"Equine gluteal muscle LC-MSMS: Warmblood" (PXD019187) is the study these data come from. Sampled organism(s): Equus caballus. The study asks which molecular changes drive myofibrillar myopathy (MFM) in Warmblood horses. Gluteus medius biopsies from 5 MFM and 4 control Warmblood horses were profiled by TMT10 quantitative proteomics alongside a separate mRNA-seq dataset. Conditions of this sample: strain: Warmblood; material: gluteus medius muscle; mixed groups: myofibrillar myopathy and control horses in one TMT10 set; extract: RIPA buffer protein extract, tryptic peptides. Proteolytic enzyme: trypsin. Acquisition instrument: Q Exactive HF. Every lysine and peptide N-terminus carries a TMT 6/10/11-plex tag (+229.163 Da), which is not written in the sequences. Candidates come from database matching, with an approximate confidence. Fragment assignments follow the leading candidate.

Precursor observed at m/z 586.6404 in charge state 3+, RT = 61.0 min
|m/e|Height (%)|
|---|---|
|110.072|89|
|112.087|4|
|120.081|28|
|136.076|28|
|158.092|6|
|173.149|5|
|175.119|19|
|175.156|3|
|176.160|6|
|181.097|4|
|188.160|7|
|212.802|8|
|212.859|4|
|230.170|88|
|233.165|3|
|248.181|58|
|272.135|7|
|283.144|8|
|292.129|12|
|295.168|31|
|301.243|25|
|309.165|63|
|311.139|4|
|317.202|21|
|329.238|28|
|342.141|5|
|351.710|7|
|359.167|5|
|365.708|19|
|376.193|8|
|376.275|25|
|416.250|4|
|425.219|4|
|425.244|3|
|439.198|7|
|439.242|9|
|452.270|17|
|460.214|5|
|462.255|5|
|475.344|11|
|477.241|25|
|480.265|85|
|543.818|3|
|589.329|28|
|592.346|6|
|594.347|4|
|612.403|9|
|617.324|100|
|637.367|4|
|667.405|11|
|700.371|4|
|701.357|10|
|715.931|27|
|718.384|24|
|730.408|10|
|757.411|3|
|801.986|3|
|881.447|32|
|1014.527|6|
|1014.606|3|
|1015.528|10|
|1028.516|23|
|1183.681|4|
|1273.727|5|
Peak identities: 617.324: b3, 110.072: immonium H, 230.170: cleaved tag, 480.265: b2, 309.165: b3 2+, 881.447: y7, 589.329: a3, 136.076: immonium Y, 120.081: immonium F, 477.241: y4, 718.384: y6, 1028.516: y8, 317.202: b1, 175.119: y1, 365.708: b4 2+, 452.270: a2, 292.129: YQ internal, 701.357: y6-NH3, 730.408: b4, 439.242: b5 2+, 376.193: y3, 283.144: FY-CO internal, 272.135: y2-NH3, 439.198: FYQ internal, 158.092: y1-NH3, 460.214: y4-NH3, 359.167: y3-NH3, 462.255: b2-H2O, 311.139: FY internal, 112.087: immonium R-NH3, 700.371: y6-H2O
Interpretation: SYHIFYQITSNR (prob. 99%)
PTMs: only the fixed ones; Elemental formula: C78[13C]4H121N20[15N]O22; Calculated monoisotopic mass: 1756.9100 Da; Precursor mass error: -6.0 ppm; Share of listed intensity explained: 70%; Bond coverage: 9 of 11; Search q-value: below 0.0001; Neutral mass: 1756.899 Da; Order not shown by the fragments: Q7-I8, S10-N11